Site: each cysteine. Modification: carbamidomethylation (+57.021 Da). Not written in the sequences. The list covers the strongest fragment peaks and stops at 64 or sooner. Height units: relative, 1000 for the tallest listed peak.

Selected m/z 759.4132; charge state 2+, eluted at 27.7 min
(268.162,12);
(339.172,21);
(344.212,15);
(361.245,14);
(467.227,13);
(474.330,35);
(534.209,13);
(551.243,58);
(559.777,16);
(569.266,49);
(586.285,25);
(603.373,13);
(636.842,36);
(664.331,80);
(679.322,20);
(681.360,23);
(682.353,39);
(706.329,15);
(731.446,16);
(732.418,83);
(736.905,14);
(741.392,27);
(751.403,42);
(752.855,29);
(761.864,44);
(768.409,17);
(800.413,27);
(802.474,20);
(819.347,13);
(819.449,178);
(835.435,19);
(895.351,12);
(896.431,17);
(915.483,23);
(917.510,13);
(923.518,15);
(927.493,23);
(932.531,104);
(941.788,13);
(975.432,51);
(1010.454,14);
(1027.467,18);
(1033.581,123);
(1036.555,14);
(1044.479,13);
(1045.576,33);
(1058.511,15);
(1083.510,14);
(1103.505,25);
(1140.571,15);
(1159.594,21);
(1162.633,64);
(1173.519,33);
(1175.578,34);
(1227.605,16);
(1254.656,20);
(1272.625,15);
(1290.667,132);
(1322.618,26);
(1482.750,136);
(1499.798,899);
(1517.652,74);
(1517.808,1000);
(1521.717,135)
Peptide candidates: {"QVQETLSEEILTK": "almost certain, 99%"}
Modifications: none | Molecular formula: C65H112N16O25 | Error: +8.8 ppm | Observed mass: 1516.812 Da | Peptide ends: one end was not made by the enzyme | Stretches of unproven order: Q1-Q3, L11-K13
Assigned peaks:
  361.25 y3
  474.33 y4
  603.37 y5
  732.42 y6
  819.45 y7
  932.53 y8
  1033.58 y9
  1162.63 y10
  586.29 b5
  1044.48 b9
  636.84 y11-H2O++
  339.17 b3-NH3
  467.23 b4-H2O
  681.36 b6-H2O
  1027.47 b9-NH3
  1517.81 precursor

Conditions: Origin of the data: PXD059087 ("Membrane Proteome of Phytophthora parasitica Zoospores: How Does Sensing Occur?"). The sample is from Phytophthora nicotianae. The sample: material: zoospore flagella membrane fraction; time: zoospore stage; medium: V8 liquid medium, then 2% water agar for 7 days, zoospores released in water; extract: membrane-enriched (Mem-PER), SDS-PAGE gel band in-gel tryptic digest. Enzyme: trypsin. Spectra from timsTOF Pro.